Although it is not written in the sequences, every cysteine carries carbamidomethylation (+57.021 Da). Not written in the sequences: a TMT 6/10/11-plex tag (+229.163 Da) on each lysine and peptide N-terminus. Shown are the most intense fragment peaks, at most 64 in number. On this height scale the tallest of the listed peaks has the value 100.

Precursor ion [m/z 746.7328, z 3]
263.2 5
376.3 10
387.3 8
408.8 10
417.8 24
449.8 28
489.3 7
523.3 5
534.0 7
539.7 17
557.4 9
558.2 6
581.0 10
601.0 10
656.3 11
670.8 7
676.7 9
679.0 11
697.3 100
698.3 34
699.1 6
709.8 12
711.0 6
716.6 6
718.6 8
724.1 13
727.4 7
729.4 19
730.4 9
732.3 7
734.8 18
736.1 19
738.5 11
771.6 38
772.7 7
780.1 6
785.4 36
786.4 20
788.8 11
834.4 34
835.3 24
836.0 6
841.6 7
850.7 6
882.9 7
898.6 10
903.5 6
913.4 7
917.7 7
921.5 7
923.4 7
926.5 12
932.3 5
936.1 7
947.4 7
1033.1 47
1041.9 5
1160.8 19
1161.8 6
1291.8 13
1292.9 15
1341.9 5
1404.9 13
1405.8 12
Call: DVIVEIFDMIHPVNPDR
ID confidence: confident, 99%
Competing matches: nothing close
Mods: only the fixed ones | Monoisotopic mass: 2237.1717 Da | Precursor mass error: +2.2 ppm | Share of listed intensity explained: 56% | Bond coverage: 9 of 16 | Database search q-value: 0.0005 | Source protein: Serine/threonine-protein phosphatase 2A regulatory subunit B'' subunit gamma (PAPYR_3435, A0ABQ8UMK3) | Location: 381-397 | Order taken from the database: D1-I3, F7-D8, P12-N14, P15-R17
Ion assignments: 697.3: y6, 771.6: b11^2, 785.4: b5, 698.3: y6 isotope, 834.4: y7, 449.8: b6^2, 417.8: y7^2, 786.4: b5 isotope, 1160.8: b8, 539.7: y9^2, 1291.8: b9, 1404.9: b10, 1405.8: b10 isotope, 926.5: b14^2, 656.3: b4, 581.0: b8^2, 898.6: b6, 557.4: b3, 718.6: y12-H2O^2, 387.3: y3, 727.4: y12^2, 917.7: b14-H2O^2, 670.8: y11^2, 841.6: y14^2, 1161.8: b8 isotope

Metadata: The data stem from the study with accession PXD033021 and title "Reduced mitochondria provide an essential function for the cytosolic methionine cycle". Sample from Paratrimastix pyriformis. Recorded for this sample: material: cells; tmt channels: differential centrifugation subcellular fractions (LOPIT). Proteins were subjected to digestion with trypsin. Peptides were fragmented with CID and the spectra were recorded on Orbitrap Fusion. Low-resolution MS/MS; allow 0.5 m/z on fragment masses.